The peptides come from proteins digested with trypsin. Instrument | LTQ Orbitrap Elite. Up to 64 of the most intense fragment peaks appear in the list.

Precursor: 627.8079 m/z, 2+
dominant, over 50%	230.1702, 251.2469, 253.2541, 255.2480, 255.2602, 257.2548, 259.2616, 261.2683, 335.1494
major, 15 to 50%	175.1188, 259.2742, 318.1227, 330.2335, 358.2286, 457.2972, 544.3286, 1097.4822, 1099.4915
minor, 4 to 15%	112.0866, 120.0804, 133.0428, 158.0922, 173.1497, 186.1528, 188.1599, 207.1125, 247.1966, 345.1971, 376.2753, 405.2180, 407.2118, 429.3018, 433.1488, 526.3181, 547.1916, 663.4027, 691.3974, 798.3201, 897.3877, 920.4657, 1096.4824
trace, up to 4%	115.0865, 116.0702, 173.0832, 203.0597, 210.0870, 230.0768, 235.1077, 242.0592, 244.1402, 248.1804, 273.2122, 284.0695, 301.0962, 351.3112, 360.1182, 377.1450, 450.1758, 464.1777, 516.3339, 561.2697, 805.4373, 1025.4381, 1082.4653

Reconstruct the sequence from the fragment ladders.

The neutral mass is 1253.601 Da for the 2+ precursor at m/z 627.8079.

From the C-terminus, the y series, with water plus one proton (19.018) as its origin:
y1 175.1188: +156.1010 = R
y2 335.1494: +160.0306 = C(+57.02)
y3 450.1758: +115.0264 = D
y ion 798.3201: +348.1443 = an unread stretch
y ion 897.3877: +99.0676 = V
Remaining mass between the last y ion and MH+: 357.22 = Q with the terminal +229.16

b series, read from the N-terminus, beginning at a proton (1.007):
b1 358.2286: +357.2213 = Q with the terminal +229.16
b2 457.2972: +99.0686 = V
b3 544.3286: +87.0314 = S
b4 691.3974: +147.0688 = F
b5 805.4373: +114.0399 = N
b6 920.4657: +115.0284 = D
Final b -> MH+ less water: 316.13 = maybe C(+57.02) + R; order not shown

It matches (tmt)-QVSFNDC(cam)R, which is 1253.603 Da by calculation.

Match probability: 99%
Explained peaks: 112.0866 (immonium R-NH3); 120.0804 (immonium F); 133.0428 (immonium C(cam)); 158.0922 (y1-NH3); 175.1188 (y1); 230.1702 (intact tag); 318.1227 (y2-NH3); 330.2335 (a1); 335.1494 (y2); 358.2286 (b1); 377.1450 (int(FND)); 429.3018 (a2); 433.1488 (y3-NH3); 450.1758 (y3); 457.2972 (b2); 464.1777 (int(SFND)); 516.3339 (a3); 526.3181 (b3-H2O); 544.3286 (b3); 547.1916 (y4-NH3); 663.4027 (a4); 691.3974 (b4); 798.3201 (y6); 805.4373 (b5); 897.3877 (y7); 920.4657 (b6)